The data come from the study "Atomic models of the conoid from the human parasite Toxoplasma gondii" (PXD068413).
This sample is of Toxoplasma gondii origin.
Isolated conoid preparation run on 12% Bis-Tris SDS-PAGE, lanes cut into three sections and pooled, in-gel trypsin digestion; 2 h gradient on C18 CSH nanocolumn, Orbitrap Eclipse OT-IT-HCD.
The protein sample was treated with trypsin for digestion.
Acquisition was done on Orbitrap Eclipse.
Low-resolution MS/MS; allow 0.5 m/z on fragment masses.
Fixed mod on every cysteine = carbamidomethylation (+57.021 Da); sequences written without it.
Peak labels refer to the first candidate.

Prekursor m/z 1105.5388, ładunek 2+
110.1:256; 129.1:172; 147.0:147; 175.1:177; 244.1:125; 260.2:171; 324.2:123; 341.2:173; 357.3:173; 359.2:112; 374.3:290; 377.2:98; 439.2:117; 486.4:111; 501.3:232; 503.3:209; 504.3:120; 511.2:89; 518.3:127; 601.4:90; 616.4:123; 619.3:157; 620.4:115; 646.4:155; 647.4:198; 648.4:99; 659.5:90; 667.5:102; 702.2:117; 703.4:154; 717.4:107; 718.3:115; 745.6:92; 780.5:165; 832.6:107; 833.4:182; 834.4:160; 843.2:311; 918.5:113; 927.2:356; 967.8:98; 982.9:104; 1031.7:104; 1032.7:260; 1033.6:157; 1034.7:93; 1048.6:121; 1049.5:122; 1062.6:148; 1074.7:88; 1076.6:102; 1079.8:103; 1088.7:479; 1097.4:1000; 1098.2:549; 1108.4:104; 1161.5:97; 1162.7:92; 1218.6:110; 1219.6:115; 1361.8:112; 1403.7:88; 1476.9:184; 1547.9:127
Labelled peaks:
y1 +K: 147.0
y2 +L: 260.2
y3 +N: 374.3
y4 +E: 503.3
y5 +L: 616.4
y6 +S: 703.4
y9 +GAS: 918.5
b3 +QTE: 359.2
y1-H2O: 129.1
y3-NH3: 357.3
y4-NH3: 486.4
b3-H2O: 341.2
b4-NH3: 439.2
b6-H2O: 646.4
b7-H2O: 717.4
b7-NH3: 718.3
b8-NH3: 833.4
b12-NH3: 1161.5
b13-NH3: 1218.6
b16-NH3: 1403.7
precursor-NH3^2+: 1097.4
immonium H: 110.1
Putative peptide: QTEPAHADGGTLGGGASSLENLK
Probability correct: 90%
PTMs: none
Precursor error: +0.9 ppm
Matched intensity: 39%
Backbone bonds with an ion: 8 of 22
Protein's organism: Toxoplasma gondii